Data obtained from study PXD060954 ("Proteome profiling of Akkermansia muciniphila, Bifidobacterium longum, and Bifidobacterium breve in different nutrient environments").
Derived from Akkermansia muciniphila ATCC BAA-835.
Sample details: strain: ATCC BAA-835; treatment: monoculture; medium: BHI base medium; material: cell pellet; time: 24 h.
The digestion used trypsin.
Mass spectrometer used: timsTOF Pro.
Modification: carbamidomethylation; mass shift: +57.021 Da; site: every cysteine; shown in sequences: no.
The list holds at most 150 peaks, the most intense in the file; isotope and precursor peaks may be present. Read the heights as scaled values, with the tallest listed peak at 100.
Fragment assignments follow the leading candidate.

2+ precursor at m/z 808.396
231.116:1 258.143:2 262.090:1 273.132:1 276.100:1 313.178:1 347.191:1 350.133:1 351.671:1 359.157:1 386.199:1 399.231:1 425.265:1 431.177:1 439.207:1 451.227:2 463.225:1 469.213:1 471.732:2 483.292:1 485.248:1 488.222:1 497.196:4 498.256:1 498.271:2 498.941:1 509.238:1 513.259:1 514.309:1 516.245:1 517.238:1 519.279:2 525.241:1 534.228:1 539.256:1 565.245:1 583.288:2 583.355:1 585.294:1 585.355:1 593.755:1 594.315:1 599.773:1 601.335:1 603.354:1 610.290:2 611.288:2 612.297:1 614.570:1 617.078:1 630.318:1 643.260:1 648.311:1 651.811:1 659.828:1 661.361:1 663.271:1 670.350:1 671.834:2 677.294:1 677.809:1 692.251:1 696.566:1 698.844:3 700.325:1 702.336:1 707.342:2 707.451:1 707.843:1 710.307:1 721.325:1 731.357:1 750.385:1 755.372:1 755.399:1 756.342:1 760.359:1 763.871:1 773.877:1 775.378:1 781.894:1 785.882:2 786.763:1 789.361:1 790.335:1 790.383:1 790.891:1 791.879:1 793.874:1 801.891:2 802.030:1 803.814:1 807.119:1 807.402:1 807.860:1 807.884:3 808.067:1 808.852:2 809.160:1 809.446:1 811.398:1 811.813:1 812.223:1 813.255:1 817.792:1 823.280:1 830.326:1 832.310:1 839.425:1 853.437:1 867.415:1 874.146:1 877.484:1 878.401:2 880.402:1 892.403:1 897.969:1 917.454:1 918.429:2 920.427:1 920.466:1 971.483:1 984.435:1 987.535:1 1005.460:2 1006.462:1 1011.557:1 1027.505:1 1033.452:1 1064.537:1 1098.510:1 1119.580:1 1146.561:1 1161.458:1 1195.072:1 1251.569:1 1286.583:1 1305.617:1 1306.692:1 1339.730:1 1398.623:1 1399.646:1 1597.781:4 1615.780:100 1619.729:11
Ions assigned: 347.191: y3; 519.279: y5; 648.311: y6; 878.401: y8; 1119.580: y10; 350.133: b3; 497.196: b4; 610.290: b5; 867.415: b7; 599.773: b10²⁺; 1398.623: b12; 763.871: b13²⁺; 731.357: y7-H2O; 1251.569: b11-H2O; 839.425: a7; 611.288: b5 iso1
First choice: GYEFLKETETAEKA
Confidence in the match: 0.90
Molecular formula: C72H110N16O26
Theoretical neutral mass: 1614.7777 Da
Protein's organism: Akkermansia muciniphila
Precursor neutral mass: 1614.777 Da